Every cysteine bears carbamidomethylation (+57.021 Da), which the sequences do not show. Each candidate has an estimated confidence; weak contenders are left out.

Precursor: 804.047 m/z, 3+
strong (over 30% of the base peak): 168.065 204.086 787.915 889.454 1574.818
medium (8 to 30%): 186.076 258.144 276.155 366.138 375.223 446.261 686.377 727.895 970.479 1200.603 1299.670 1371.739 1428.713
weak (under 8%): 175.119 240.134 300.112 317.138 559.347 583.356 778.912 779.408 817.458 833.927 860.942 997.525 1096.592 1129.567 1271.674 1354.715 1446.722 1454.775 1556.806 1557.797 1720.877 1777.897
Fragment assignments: y2 +EK (276.155), y3 +V (375.223), y4 +A (446.261), y5 +L (559.347), b2 +CR (317.138), b9 (997.525), b10 +V (1096.592), y2-H2O (258.144), b2-NH3 (300.112), HexNAc-2H2O oxonium (168.065), HexNAc-H2O oxonium (186.076), HexNAc oxonium (204.086), HexHexNAc oxonium (366.138), Y0^2+ (686.377), Y1^2+ (787.915), Y1+Fuc^2+ (860.942), Y2^2+ (889.454), Y3^2+ (970.479), Y0 (1371.739), Y1 (1574.818), Y1+Fuc (1720.877), Y2 (1777.897)
Top hit: CRPIN(HexNAc2Hex3Fuc1)ATLAVEK
Confidence: 90%
Other possibilities: nothing close
Calculated mass: 2409.1091 Da
Backbone bonds with an ion: 5 of 11
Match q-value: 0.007
Order not shown by the fragments: C1-R2, P3-T7, E11-K12

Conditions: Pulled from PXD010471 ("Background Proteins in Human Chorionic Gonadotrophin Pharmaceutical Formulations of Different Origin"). Source organism: Homo sapiens. For digestion, trypsin was used. For these measurements the instrument was Q Exactive and fragmentation was done by HCD.